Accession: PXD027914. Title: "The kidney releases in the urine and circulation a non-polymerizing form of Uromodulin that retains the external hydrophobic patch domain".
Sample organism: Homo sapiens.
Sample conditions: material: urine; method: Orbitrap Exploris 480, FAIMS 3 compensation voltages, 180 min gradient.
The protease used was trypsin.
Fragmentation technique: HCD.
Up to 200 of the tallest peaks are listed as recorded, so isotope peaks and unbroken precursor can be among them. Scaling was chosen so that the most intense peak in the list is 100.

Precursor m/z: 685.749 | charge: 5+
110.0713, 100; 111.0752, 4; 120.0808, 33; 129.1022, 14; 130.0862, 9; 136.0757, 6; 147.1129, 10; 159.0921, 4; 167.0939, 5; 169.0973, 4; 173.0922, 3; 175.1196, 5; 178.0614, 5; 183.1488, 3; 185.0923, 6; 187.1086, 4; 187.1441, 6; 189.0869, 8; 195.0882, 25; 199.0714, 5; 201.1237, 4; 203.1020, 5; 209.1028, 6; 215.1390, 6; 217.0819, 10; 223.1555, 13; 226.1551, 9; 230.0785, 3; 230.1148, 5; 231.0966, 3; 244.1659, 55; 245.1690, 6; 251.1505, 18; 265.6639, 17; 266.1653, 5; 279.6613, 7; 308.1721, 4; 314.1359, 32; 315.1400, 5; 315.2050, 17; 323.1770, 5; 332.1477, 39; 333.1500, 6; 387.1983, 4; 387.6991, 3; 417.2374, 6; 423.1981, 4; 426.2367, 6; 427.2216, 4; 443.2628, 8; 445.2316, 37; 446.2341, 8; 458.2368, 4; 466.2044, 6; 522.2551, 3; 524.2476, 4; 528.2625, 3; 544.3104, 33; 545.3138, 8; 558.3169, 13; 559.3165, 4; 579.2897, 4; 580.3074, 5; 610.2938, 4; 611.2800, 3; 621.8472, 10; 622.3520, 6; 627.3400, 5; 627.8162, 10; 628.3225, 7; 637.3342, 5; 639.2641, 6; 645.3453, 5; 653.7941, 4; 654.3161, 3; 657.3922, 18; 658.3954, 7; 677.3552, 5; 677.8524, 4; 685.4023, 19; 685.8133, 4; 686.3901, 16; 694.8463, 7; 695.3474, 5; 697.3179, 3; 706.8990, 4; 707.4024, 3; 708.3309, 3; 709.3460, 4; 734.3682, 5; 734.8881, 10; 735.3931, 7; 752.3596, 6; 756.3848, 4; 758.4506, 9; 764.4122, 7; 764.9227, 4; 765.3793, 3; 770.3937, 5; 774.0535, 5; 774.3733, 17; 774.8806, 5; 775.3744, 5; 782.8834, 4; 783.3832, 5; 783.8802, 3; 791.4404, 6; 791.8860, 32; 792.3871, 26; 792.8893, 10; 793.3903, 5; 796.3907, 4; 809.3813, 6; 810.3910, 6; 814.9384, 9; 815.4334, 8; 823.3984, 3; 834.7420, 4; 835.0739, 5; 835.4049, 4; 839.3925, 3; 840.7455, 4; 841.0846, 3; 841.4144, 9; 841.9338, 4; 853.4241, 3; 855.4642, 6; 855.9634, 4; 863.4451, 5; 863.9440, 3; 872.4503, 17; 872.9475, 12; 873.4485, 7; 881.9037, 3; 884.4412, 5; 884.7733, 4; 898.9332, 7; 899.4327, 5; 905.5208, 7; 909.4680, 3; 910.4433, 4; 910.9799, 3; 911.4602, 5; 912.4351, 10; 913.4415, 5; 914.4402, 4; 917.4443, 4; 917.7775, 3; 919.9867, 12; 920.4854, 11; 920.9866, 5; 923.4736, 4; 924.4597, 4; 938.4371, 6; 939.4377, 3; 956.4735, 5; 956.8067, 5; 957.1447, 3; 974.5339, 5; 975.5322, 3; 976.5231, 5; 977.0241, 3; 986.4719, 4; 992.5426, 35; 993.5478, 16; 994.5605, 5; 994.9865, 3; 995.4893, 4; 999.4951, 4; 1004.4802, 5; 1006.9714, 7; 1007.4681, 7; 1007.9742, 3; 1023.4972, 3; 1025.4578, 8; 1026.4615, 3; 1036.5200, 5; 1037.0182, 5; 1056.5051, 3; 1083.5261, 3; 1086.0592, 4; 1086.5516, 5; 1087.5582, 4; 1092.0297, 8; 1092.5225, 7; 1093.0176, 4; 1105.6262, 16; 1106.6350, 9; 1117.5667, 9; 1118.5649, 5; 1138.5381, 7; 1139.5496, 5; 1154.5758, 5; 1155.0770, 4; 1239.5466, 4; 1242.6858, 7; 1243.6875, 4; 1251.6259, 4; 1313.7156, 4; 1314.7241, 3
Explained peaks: 110.0713 [Imm-H]; 111.0752 [Imm-H+i]; 120.0808 [Imm-F]; 129.1022 [y1-H2O]; 130.0862 [y1-NH3]; 147.1129 [y1]; 167.0939 [a2]; 169.0973 [int(AP)]; 187.1441 [int(TL-CO)]; 189.0869 [int(SE-CO)]; 195.0882 [b2]; 199.0714 [int(SE-H2O)]; 201.1237 [int(LS)]; 203.1020 [int(ET-CO)]; 209.1028 [int(AH)]; 215.1390 [int(TL)]; 217.0819 [int(SE)]; 223.1555 [int(HI-CO)]; 226.1551 [y2-H2O]; 230.0785 [int(ND)]; 230.1148 [int(TQ)]; 231.0966 [int(ET)]; 244.1659 [y2]; 245.1690 [y2+i]; 251.1505 [int(HI)]; 279.6613 [b5(2+)]; 308.1721 [int(VAH)]; 314.1359 [b3-H2O]; 315.1400 [b3-H2O+i]; 315.2050 [y3]; 323.1770 [b6(2+)]; 332.1477 [b3]; 333.1500 [b3+i]; 417.2374 [a4]; 423.1981 [int(DVAH)]; 426.2367 [y4-NH3]; 427.2216 [b4-H2O]; 443.2628 [y4]; 445.2316 [b4]; 446.2341 [b4+i]; 466.2044 [int(HVND)]; 528.2625 [b14(3+)]; 544.3104 [y5]; 545.3138 [y5+i]; 558.3169 [b5]; 559.3165 [b5+i]; 621.8472 [y11(2+)]; 622.3520 [y11(2+)+i]; 627.3400 [b6-H2O]; 627.8162 [b11(2+)]; 628.3225 [b11(2+)+i]; 645.3453 [b6]; 657.3922 [y6]; 658.3954 [y6+i]; 677.3552 [b12(2+)]; 677.8524 [b12(2+)+i]; 706.8990 [y13(2+)]; 707.4024 [y13(2+)+i]; 734.3682 [b13(2+)]; 756.3848 [b7-H2O]; 764.4122 [y14(2+)]; 782.8834 [b14-H2O(2+)]; 783.3832 [b14-H2O(2+)+i]; 783.8802 [b14-H2O(2+)+2i]; 791.8860 [b14(2+)]; 792.3871 [b14(2+)+i]; 792.8893 [b14(2+)+2i]; 793.3903 [b14(2+)+3i]; 814.9384 [y15(2+)]; 815.4334 [y15(2+)+i]; 840.7455 [b23(3+)]; 841.0846 [b23(3+)+i]; 841.4144 [b15(2+)]; 863.4451 [y16-H2O(2+)]; 863.9440 [y16-H2O(2+)+i]; 872.4503 [y16(2+)]; 872.9475 [y16(2+)+i]; 873.4485 [y16(2+)+2i]; 898.9332 [b16(2+)]; 899.4327 [b16(2+)+i]; 956.4735 [y26(3+)]; 956.8067 [y26(3+)+i]; 957.1447 [y26(3+)+2i]; 974.5339 [y9-H2O]; 975.5322 [y9-H2O+i]; 986.4719 [b9-H2O]; 992.5426 [y9]; 993.5478 [y9+i]; 1004.4802 [b9]; 1006.9714 [b18(2+)]; 1007.4681 [b18(2+)+i]; 1007.9742 [b18(2+)+2i]; 1036.5200 [y19(2+)]; 1037.0182 [y19(2+)+i]; 1056.5051 [b19(2+)]; 1086.0592 [y20(2+)]; 1086.5516 [y20(2+)+i]; 1092.0297 [b20(2+)]; 1092.5225 [b20(2+)+i]; 1093.0176 [b20(2+)+2i]; 1105.6262 [y10]; 1106.6350 [y10+i]; 1117.5667 [b10]; 1118.5649 [b10+i]; 1154.5758 [y21(2+)]; 1155.0770 [y21(2+)+i]; 1242.6858 [y11]; 1243.6875 [y11+i]; 1313.7156 [y12]; 1314.7241 [y12+i]
Hits:
#1 GHHILSETELHVNDVDTDVAHISFTLTQAPK (confidence 99%)
PTMs: none; Chemical formula: C150H234N42O50; Matched intensity: 70%; Cleavages seen: 26 of 30; Source protein: FRAS1-related extracellular matrix protein 2 (FREM2, Q5SZK8); Position in protein: 843-873; Organism: Homo sapiens; Stretches of unproven order: G1-H2, E7-E9, F24-T25